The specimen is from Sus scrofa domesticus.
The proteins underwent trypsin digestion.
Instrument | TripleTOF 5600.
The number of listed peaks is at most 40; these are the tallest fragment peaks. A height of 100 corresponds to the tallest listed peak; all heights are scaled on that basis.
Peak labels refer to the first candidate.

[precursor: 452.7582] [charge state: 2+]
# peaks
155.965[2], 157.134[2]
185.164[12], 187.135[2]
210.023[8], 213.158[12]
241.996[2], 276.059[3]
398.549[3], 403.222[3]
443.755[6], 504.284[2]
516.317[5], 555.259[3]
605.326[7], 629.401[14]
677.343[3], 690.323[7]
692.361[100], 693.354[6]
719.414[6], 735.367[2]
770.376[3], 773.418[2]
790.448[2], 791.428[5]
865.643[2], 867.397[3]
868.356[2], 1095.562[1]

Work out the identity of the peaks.
y4 504.284
y5 605.326
y6 692.361
y7 791.428
b2 213.158
y7-H2O 773.418
a2 185.164
precursor-H2O 2+ 443.755

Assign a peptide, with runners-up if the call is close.
LVSTESLR (prob. 98%)

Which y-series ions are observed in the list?
y4, y5, y6 and y7.

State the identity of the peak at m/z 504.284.
Identity of m/z 504.284: y4 - the last 4 residues (ESLR), charge 1+.

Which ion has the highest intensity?
That's y6 at m/z 692.361, in other words the last 6 residues (STESLR), charge 1+.

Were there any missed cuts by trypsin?
There are none.